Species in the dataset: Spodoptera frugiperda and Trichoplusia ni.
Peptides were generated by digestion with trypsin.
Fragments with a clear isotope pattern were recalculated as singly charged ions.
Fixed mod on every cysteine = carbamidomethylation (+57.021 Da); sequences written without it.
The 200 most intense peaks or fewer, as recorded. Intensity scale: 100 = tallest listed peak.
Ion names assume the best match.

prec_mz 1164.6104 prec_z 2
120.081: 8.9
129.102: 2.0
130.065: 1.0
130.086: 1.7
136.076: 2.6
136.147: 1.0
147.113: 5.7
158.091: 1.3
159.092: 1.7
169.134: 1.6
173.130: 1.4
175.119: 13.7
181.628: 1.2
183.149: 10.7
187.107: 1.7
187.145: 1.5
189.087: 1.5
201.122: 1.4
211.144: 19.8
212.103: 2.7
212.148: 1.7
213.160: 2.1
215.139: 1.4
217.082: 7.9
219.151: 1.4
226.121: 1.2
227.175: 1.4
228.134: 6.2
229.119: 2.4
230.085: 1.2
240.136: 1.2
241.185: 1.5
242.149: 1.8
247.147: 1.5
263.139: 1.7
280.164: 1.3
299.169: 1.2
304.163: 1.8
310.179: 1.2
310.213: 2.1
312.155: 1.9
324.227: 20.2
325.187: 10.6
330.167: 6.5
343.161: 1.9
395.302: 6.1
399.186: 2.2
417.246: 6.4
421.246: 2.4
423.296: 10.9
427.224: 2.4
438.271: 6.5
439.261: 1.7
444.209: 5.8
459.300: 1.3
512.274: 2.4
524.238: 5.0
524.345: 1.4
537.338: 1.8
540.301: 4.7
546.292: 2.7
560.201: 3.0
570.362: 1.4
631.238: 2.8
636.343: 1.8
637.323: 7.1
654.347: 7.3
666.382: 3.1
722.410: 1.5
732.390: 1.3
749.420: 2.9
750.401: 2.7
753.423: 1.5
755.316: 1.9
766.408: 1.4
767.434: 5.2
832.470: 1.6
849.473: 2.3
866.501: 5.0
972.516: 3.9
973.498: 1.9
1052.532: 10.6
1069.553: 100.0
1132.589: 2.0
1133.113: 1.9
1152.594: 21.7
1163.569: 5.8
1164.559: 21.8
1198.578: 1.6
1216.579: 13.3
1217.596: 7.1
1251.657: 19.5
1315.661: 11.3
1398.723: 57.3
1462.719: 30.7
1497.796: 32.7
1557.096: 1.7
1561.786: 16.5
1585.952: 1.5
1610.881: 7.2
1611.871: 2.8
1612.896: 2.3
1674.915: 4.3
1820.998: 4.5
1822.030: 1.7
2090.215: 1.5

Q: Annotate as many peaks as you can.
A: y1 +R (175.119), y2 +E (304.163), y3 +L (417.246), y4 +E (546.292), y8 (972.516), y9 +P (1069.553), y10 +M[+15.9949] (1216.579), y11 +V (1315.661), y12 +F (1462.719), y13 +V (1561.786), b2 +TD (217.082), b3 +L (330.167), b4 +N (444.209), b6 +PL (654.347), b7 +L (767.434), b8 +V (866.501), y1-NH3 (158.091), y9-NH3 (1052.532), y10-CH4SO (1152.594), y10-H2O (1198.578), y11-CH4SO (1251.657), y12-CH4SO (1398.723), y13-CH4SO (1497.796), y14-CH4SO (1610.881), b3-H2O (312.155), b5-NH3 (524.238), b6-H2O (636.343), b6-NH3 (637.323), b7-H2O (749.420), b7-NH3 (750.401), b8-NH3 (849.473), a2 (189.087), internal SI-CO (173.130), internal PL-CO (183.149), internal SI (201.122), internal PL (211.144), internal NP (212.103), internal LV (213.160), internal VF-CO (219.151), internal LL (227.175), internal LN (228.134), internal DL (229.119), internal VF (247.147), internal PLL (324.227), internal LNP (325.187), internal DLN (343.161), internal PLLV (423.296), internal LNPL (438.271), internal LVFV (459.300), internal PLLVF (570.362), immonium F (120.081), internal PL 13C (212.148), y14-CH4SO 13C (1611.871)

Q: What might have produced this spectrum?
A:
- TDLNPLLVFVM[+15.9949]PPSIEELER: confident, 99%

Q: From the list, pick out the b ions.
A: b2, b3, b4, b6, b7 and b8.